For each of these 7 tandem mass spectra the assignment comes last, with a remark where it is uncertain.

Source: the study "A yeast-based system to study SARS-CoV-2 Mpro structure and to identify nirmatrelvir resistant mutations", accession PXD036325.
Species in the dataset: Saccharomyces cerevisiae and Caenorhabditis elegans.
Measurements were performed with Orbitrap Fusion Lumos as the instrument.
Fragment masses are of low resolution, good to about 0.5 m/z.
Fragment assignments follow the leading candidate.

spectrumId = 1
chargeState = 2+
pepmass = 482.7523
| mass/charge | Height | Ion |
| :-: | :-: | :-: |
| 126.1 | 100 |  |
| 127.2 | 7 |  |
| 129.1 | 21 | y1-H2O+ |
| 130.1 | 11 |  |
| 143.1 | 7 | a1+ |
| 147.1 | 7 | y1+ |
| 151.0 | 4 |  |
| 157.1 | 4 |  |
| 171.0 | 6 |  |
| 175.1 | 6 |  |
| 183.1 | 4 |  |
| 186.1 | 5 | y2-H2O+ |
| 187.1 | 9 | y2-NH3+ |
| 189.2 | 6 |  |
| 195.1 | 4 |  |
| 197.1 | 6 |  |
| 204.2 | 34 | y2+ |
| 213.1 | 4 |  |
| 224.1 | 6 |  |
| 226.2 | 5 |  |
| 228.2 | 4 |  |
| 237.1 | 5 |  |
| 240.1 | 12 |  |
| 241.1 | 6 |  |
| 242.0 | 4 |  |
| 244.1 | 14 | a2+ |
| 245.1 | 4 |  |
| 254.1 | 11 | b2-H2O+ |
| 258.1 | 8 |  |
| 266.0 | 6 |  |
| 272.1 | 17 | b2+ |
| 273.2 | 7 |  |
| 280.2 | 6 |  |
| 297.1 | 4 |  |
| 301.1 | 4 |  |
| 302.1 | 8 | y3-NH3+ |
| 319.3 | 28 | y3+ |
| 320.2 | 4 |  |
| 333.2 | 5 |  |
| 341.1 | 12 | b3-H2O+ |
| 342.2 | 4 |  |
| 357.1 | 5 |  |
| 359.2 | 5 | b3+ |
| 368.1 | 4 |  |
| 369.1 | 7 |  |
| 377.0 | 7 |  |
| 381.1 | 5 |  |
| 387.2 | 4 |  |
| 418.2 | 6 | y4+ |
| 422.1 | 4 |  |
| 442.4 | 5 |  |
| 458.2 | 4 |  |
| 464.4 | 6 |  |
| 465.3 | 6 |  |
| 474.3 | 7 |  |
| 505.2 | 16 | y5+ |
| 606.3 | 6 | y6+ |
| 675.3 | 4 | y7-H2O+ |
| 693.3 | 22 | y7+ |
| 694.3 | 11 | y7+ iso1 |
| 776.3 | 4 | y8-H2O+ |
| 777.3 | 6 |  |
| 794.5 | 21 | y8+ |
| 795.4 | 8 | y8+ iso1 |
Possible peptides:
- K[+42.0106]TSTSVDGK: 0.60
- [+42.0106]-KTSTSVDGK: 0.40
Localization is not certain.

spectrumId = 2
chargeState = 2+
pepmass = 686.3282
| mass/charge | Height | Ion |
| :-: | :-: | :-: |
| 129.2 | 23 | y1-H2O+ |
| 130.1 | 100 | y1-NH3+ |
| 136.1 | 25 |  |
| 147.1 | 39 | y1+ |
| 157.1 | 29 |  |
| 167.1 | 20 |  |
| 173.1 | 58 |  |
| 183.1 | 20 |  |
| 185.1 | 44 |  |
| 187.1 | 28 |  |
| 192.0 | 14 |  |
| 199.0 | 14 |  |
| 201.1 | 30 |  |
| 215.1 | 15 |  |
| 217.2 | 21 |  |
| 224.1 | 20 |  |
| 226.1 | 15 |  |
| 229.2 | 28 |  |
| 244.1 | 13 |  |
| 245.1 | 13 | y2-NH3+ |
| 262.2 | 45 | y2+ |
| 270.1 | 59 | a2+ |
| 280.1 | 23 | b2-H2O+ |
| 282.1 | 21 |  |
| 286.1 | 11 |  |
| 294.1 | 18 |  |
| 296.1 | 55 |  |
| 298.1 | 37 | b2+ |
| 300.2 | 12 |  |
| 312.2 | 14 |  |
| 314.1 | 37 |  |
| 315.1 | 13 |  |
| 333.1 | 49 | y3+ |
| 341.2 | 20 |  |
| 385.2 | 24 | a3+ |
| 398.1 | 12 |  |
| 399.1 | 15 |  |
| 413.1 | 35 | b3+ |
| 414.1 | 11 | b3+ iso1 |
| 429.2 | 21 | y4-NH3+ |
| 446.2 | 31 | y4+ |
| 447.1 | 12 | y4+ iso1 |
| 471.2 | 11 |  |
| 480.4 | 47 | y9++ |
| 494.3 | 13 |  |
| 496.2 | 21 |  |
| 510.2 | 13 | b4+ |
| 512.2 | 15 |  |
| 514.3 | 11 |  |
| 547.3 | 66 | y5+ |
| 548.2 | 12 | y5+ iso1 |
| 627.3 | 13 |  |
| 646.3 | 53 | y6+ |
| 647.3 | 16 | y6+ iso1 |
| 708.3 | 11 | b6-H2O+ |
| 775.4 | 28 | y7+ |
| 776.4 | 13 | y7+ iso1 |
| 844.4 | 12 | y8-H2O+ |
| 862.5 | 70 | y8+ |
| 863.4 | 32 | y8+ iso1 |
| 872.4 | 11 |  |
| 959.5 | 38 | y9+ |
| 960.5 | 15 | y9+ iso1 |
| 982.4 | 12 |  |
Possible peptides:
- [-17.0265]-QWDPSEVTLADK: 0.99
Calculated mass: 1370.6354 Da

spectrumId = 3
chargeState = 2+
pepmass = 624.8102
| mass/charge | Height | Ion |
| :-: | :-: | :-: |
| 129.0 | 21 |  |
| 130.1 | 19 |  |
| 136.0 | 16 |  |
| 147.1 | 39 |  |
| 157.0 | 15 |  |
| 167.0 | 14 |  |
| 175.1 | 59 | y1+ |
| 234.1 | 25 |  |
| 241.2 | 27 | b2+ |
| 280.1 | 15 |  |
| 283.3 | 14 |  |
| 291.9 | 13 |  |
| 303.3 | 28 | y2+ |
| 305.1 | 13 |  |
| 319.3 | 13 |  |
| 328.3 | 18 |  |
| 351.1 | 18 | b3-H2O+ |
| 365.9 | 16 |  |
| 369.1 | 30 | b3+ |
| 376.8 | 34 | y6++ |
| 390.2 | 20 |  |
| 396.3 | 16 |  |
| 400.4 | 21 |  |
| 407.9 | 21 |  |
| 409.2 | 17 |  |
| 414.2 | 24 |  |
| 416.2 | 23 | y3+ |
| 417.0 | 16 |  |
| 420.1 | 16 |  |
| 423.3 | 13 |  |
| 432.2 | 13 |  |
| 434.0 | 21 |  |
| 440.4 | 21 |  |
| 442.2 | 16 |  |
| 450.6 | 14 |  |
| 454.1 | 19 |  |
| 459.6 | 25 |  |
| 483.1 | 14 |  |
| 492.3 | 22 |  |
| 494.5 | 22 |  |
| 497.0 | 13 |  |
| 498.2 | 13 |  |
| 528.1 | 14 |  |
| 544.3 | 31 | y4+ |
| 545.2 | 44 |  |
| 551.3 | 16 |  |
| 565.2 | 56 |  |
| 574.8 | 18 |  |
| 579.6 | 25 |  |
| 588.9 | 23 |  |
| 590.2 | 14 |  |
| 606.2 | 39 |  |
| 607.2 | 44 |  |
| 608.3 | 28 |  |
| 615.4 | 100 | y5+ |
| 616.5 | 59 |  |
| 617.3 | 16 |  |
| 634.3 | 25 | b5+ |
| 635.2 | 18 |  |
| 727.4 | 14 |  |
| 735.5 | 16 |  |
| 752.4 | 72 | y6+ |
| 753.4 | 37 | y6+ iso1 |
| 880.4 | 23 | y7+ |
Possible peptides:
- [-17.0265]-QEQQHAQLQR: 0.99
Calculated mass: 1247.6007 Da

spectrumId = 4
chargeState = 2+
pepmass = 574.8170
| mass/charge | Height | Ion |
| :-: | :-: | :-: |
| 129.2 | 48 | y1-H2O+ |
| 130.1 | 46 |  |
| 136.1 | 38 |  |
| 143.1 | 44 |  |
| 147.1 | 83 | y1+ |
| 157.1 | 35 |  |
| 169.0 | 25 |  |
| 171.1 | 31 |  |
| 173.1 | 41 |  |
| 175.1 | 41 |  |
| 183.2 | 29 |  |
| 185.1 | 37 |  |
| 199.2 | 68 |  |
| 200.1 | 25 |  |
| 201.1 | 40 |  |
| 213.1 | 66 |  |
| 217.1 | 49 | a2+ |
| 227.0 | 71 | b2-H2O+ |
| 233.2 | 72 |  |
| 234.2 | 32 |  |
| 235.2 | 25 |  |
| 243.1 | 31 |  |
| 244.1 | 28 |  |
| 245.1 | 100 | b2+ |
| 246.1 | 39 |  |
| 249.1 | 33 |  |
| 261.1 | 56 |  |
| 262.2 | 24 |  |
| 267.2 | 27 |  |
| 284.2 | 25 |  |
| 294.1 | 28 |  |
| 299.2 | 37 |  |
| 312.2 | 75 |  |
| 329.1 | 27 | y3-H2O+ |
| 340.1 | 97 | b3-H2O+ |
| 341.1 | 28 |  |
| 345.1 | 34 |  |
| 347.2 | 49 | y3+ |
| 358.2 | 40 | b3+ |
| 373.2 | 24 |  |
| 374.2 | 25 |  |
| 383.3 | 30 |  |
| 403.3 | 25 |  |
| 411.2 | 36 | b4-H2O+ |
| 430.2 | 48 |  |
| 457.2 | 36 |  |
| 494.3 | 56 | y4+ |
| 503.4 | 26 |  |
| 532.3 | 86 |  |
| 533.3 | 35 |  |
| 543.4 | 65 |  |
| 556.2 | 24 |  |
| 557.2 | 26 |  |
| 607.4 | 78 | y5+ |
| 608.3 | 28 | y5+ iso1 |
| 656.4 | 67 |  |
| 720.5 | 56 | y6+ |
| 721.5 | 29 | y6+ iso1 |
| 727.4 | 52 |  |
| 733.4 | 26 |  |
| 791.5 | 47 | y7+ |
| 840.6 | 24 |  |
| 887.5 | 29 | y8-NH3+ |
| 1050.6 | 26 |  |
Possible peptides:
- EDLALIM[+15.9949]TVK: 0.99
Calculated mass: 1147.6159 Da

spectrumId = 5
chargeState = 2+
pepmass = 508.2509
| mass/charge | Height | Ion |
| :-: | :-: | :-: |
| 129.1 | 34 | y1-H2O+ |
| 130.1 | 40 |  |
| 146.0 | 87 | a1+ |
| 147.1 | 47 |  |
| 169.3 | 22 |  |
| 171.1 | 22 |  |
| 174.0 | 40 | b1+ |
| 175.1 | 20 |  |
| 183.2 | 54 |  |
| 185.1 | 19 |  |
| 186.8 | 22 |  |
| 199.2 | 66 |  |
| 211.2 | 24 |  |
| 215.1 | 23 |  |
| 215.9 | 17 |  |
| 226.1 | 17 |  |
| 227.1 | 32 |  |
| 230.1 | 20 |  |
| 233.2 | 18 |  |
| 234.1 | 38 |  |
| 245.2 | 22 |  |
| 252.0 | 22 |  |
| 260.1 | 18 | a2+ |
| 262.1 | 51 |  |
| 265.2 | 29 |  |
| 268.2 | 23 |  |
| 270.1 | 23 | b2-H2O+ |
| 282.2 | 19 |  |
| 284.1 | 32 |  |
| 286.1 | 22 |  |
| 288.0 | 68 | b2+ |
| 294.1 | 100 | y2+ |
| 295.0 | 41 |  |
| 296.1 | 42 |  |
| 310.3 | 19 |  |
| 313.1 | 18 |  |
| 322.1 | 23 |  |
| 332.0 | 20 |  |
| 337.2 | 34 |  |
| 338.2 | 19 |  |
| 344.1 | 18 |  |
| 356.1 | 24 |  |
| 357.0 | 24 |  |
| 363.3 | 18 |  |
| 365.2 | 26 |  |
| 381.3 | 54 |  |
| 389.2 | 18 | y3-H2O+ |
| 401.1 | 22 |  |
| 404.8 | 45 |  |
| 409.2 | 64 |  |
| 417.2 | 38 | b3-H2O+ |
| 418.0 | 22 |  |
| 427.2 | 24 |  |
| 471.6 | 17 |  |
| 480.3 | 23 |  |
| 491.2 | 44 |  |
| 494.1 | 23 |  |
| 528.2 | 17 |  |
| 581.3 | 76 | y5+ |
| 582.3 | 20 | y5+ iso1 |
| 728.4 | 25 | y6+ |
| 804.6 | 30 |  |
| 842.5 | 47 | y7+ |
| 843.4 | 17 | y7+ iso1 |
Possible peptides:
- [+42.0106]-MNFSSIFK: 0.98
Calculated mass: 1014.4845 Da

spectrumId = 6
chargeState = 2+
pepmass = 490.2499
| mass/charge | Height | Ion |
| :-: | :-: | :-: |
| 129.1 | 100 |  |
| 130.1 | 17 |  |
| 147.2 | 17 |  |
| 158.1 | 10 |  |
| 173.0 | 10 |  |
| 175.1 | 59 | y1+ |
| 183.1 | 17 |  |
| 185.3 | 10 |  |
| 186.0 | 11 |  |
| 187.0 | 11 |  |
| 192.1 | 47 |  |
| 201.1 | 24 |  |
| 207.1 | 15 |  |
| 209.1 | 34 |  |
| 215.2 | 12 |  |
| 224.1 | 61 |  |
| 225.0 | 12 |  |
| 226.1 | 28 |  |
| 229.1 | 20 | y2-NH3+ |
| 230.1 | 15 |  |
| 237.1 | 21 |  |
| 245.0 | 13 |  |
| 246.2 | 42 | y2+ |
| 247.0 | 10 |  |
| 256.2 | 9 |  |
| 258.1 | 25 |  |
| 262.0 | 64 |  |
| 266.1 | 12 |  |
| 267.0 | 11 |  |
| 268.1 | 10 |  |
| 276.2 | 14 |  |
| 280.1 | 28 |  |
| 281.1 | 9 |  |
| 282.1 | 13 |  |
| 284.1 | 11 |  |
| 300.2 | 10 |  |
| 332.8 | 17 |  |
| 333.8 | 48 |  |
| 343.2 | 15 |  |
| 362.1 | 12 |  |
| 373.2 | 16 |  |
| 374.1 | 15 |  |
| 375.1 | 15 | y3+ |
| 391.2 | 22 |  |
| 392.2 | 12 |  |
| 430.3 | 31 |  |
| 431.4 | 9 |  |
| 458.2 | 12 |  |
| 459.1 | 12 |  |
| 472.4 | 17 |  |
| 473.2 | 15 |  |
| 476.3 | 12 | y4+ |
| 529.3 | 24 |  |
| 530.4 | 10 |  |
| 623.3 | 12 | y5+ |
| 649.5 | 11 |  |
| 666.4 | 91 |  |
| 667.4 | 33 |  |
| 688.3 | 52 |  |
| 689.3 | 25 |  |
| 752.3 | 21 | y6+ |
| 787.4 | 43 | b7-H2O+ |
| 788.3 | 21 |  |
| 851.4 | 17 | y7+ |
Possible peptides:
- KVEM[+15.9949]TEAR: 0.99
Calculated mass: 978.4804 Da

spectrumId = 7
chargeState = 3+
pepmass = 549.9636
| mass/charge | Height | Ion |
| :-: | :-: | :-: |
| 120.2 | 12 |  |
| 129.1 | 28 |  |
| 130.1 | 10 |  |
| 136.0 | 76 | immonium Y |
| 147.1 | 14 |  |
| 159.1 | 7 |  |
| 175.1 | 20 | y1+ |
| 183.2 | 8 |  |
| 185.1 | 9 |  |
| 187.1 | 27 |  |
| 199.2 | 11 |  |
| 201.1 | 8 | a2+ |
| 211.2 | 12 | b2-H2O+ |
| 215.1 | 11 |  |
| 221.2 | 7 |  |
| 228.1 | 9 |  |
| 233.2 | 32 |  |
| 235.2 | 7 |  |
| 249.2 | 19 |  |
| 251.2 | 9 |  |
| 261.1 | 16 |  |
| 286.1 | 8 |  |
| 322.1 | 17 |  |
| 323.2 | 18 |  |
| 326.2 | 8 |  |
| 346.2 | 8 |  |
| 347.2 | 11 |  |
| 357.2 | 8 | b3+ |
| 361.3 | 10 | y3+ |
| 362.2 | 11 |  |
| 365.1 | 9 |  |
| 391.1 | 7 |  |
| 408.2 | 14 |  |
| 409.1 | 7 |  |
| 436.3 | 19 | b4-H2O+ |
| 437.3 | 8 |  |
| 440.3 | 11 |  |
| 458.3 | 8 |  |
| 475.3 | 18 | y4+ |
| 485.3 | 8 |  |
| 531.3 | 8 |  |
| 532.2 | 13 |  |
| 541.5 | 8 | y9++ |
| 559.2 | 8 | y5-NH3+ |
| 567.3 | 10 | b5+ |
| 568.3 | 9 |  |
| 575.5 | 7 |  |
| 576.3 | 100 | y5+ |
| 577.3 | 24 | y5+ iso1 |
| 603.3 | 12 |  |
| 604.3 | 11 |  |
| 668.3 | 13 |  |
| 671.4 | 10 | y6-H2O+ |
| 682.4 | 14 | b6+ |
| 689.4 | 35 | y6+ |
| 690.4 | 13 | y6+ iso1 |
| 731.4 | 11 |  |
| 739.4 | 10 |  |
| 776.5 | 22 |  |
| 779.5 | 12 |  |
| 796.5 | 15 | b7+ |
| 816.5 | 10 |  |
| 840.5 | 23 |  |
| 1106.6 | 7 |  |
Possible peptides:
- [+42.0106]-SVKPIDNYITNSVR: 0.95
- SVK[+42.0106]PIDNYITNSVR: 0.05
Localization is not certain.
Calculated mass: 1646.8628 Da